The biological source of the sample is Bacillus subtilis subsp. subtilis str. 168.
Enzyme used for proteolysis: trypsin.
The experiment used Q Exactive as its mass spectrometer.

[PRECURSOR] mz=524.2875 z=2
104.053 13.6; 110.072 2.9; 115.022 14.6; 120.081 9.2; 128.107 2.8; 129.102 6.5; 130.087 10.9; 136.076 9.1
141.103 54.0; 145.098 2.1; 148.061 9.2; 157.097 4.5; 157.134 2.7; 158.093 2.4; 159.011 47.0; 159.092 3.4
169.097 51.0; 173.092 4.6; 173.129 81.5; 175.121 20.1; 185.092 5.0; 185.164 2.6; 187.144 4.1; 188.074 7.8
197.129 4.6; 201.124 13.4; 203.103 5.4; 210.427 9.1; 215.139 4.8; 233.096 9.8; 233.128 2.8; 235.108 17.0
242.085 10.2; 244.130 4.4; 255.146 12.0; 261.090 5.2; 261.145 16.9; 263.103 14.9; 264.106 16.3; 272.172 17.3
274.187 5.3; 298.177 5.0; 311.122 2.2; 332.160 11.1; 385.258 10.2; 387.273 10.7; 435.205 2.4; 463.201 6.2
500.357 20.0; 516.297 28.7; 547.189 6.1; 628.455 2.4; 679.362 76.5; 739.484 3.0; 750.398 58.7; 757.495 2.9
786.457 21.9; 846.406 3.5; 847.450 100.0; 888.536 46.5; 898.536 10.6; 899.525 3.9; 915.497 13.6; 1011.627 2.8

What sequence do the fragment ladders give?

Given a precursor m/z of 524.2875 and a charge of 2+, the neutral mass equals 1046.560 Da.

Here is the y series, read from the C-terminus and starting from water plus a proton (19.018):
y1 175.121: +156.103 = R
y2 272.172: +97.051 = P
y3 385.258: +113.086 = L/I
y4 516.297: +131.039 = M
y5 679.362: +163.065 = Y
y6 750.398: +71.036 = A
y7 847.450: +97.052 = P
Remaining mass between the last y ion and MH+: 200.12 = a gap, perhaps L/I + S, or T + V

b ladder, starting at 1.007 for a proton, read from the N-terminus:
b2 201.124: +200.117 = a gap, perhaps L/I + S, or T + V
b3 298.177: +97.053 = P

What the steps support is [200.117]PAYMLPR; they leave the rest open. Mass does not tell L from I, so L stands for either.

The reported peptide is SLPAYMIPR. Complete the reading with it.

200.117: SL, 200.116 by calculation
The whole peptide comes to 1046.558 Da, against 1046.560 measured.

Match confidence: near certain
Explained peaks: M immonium 104.05; Y immonium 136.08; internal-PA-CO 141.10; y1-NH3 158.09; internal-PA 169.10; a2 173.13; y1 175.12; b2 201.12; internal-AY 235.11; y2-NH3 255.15; y2 272.17; b3 298.18; internal-PAY 332.16; y3 385.26; internal-PAYM 463.20; y4 516.30; y5 679.36; y6 750.40; y7 847.45